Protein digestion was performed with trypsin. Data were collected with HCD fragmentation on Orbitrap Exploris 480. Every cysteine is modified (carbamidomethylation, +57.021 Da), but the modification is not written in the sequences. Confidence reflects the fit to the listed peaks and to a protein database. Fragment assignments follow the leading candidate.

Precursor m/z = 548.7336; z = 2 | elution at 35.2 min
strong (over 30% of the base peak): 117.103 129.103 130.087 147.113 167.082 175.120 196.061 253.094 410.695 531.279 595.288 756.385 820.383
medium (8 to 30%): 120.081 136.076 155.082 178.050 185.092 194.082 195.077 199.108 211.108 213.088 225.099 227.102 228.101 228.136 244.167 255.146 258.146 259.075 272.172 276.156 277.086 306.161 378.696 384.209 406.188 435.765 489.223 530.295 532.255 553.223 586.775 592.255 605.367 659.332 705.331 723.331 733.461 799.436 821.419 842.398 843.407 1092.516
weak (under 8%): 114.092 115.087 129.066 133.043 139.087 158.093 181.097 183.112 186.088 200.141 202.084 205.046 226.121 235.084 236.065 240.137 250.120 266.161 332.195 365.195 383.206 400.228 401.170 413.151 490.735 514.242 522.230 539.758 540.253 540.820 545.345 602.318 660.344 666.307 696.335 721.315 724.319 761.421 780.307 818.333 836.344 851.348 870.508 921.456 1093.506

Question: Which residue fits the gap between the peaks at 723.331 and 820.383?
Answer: The residue matching the gap of 97.052 is proline (P), residue mass 97.053.

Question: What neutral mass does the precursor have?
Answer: Neutral mass: 1095.453 Da; formula: (m/z − 1.00728) × 2.

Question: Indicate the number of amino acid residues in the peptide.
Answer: It contains 9 residues.

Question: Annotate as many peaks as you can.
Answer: imm. C(cam) = 133.043; y1-NH3 = 158.093; y1 = 175.120; b2-CH4SO = 213.088; b2-H2O = 259.075; b2 = 277.086; y7-CH4SO²⁺ = 378.696; y3 = 406.188; y7²⁺ = 410.695; b4-H2O = 413.151; y4-CH4SO = 489.223; y4 = 553.223; y6-CH4SO = 659.332; y5 = 666.307; y6 = 723.331; y7-CH4SO = 756.385; y7 = 820.383

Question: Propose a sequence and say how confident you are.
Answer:
1. EM[Oxidation]PGLM[Oxidation]ACR (confidence 0.99)

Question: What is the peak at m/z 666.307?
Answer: The signal at m/z 666.307 is annotated y5: the last 5 residues (LMACR), charge 1+.

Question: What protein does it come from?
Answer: Adenosylhomocysteinase (100101173, Q1HPU7), residues 26 to 34.

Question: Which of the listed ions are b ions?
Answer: b2.